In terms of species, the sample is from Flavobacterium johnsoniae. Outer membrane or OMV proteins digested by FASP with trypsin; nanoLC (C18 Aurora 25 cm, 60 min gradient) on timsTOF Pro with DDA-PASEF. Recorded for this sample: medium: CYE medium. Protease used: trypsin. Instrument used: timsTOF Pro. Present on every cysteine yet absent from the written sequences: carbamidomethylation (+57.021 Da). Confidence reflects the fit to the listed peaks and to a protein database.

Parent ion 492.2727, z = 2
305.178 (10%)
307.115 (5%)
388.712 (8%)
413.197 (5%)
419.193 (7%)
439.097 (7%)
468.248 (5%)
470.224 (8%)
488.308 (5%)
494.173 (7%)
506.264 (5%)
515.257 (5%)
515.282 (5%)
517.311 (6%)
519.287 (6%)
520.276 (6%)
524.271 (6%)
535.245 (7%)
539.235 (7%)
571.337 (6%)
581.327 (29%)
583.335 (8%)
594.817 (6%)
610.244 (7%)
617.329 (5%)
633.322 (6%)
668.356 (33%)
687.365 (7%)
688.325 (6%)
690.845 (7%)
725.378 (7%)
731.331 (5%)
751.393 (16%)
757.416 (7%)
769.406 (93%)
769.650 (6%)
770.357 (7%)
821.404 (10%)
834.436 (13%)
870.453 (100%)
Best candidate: ITTSIYSAK (firm)
Modifications: none
Formula: C44H74N10O15
Monoisotopic mass: 982.5335 Da
Mass error: -2.7 ppm
Intensity explained: 57%
Bond coverage: 6 of 8
Protein's organism: Flavobacterium johnsoniae
Order taken from the database: S7-K9
Fragment annotation: 870.453: y8, 769.406: y7, 668.356: y6, 581.327: y5, 751.393: y7-H2O, 305.178: y3, 468.248: y4